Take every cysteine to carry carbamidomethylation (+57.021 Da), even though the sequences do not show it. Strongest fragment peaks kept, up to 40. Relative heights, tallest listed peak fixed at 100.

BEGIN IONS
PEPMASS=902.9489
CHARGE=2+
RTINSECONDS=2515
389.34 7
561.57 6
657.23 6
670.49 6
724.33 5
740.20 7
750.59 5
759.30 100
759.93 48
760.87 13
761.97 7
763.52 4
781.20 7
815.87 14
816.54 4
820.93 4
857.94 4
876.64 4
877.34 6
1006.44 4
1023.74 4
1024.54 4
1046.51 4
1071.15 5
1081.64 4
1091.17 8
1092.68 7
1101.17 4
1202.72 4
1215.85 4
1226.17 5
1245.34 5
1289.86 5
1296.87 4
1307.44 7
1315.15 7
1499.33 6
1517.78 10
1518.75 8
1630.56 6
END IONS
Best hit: SSIPLSEM[+31.9898]FGYATTLR
P(correct): 0.90
Mods: dioxidation on M8 | Monoisotopic mass: 1803.8713 Da | Precursor mass error: +6.6 ppm | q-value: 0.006 | Organism: Trichococcus patagoniensis | Observed mass: 1803.883 Da
Peak assignments: 389.34 [y3], 724.33 [y6], 781.20 [y7], 1307.44 [y11], 759.30 [y13(2+)], 815.87 [y14(2+)], 877.34 [b8], 1006.44 [b9-H2O], 1517.78 [y13 or b14]

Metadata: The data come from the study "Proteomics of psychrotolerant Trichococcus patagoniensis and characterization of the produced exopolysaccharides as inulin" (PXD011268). The sample analysed here came from Trichococcus patagoniensis. Recorded for this sample: strain: DSM 18806T; material: cells; treatment: growth at 30 °C; extract: French press lysate, in-gel tryptic digest; fraction: gel slice a. Digestion protease: trypsin. Spectra from LTQ Orbitrap, fragmentation method CID. Fragment masses are of low resolution, good to about 0.5 m/z.